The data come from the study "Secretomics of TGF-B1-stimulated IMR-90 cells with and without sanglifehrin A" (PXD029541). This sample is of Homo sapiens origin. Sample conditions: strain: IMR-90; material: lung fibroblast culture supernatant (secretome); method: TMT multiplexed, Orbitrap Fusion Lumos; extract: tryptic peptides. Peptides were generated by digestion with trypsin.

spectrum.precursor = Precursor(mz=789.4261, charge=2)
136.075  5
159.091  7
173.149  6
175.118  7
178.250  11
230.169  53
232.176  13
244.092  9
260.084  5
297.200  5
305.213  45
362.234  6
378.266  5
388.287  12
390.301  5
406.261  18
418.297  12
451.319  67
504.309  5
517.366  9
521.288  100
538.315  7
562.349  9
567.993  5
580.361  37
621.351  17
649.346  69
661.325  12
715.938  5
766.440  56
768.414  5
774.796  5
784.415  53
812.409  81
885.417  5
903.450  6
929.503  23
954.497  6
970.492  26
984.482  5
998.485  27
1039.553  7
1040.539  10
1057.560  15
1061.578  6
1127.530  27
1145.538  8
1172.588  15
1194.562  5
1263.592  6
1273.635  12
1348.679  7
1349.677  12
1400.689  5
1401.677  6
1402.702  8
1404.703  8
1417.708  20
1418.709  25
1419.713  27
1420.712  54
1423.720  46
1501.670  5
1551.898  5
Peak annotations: y1 (451.319); y2 (580.361); y3 (766.440); y4 (929.503); y5 (1057.560); y6 (1172.588); b1 (406.261); b2 (521.288); b3 (649.346); b4 (812.409); b5 (998.485); b6 (1127.530); y2-H2O (562.349); y5-H2O (1039.553); y5-NH3 (1040.539); a1 (378.266); a3 (621.351); a4 (784.415); a5 (970.492); internal DQ (244.092); imm Y (136.075); imm W (159.091); tag ion (305.213)
Call: [+304.2071]-TDQYWEK[+304.2071]
ID confidence: firm
Molecular formula: C60[13C]14H110N12[15N]4O21
Theoretical neutral mass: 1576.8383 Da
Error: -0.4 ppm
Matched intensity: 60%
Backbone bonds with an ion: 6 of 6
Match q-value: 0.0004
Source protein: Cathepsin B (CTSB, P07858)
Protein's organism: Homo sapiens
Neutral mass: 1576.838 Da